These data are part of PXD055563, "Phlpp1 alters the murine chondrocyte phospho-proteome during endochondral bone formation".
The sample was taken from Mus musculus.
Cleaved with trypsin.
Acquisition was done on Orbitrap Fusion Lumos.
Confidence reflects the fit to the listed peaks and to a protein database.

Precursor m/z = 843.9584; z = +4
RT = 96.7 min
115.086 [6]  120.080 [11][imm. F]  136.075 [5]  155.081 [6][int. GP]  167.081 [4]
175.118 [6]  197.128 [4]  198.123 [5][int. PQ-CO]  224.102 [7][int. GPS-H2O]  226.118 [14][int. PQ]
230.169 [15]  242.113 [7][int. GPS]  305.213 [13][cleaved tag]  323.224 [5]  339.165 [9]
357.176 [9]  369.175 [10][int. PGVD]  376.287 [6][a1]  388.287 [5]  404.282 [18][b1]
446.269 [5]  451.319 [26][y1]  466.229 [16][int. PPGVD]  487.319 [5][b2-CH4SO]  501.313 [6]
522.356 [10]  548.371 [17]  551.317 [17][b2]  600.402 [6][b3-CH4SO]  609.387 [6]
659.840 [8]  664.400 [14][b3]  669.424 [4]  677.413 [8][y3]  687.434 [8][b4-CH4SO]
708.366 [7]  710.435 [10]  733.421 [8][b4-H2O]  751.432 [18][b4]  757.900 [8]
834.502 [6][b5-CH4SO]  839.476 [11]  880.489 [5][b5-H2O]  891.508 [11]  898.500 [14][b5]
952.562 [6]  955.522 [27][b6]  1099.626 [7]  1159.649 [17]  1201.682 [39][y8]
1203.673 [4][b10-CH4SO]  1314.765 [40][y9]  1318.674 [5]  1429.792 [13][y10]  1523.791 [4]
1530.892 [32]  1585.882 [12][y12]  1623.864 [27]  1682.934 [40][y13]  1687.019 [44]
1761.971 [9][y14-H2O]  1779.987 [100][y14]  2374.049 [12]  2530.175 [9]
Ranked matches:
1. [TMTpro]-VM[Oxidation]LSFGPSGATPQPPGVDLPSPSRPEK[TMTpro], almost certain, 98%
Chemical formula: C138[13C]14H244N34[15N]4O45S
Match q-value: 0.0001
Protein: Collagen alpha-3(VI) chain (Col6a3, E9PWQ3)
Species: Mus musculus